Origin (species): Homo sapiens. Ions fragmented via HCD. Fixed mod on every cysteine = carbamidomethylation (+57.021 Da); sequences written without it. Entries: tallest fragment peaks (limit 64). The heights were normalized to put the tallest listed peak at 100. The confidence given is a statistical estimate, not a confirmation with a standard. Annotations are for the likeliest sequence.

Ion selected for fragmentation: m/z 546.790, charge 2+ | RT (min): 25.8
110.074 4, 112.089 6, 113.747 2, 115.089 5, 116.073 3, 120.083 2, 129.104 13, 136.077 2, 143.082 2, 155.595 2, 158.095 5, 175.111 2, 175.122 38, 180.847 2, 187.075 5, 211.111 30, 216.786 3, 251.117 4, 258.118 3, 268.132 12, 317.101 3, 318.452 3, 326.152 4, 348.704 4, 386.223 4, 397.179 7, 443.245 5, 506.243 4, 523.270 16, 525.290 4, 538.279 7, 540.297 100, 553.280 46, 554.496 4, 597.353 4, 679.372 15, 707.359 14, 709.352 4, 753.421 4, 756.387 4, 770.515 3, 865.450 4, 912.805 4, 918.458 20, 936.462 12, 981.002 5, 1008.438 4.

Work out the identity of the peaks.
175.122 y1 +R | 523.270 y4 +HPN | 679.372 y5 +R | 865.450 y7 +GE | 936.462 y8 +A | 707.359 b6 | 918.458 b8 +PN | 158.095 y1-NH3 | 506.243 y4-NH3 | 397.179 b4-NH3 | 553.280 b5-NH3 | 538.279 precursor-NH3(2+) | 110.074 imm. H

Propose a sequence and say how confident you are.
RAGERHPNR (fairly high)

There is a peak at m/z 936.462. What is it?
The ion y8 gives the peak at m/z 936.462; it corresponds to the last 8 residues (AGERHPNR), charge 1+.

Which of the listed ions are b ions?
b6 and b8.

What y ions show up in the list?
y1, y4, y5, y7 and y8.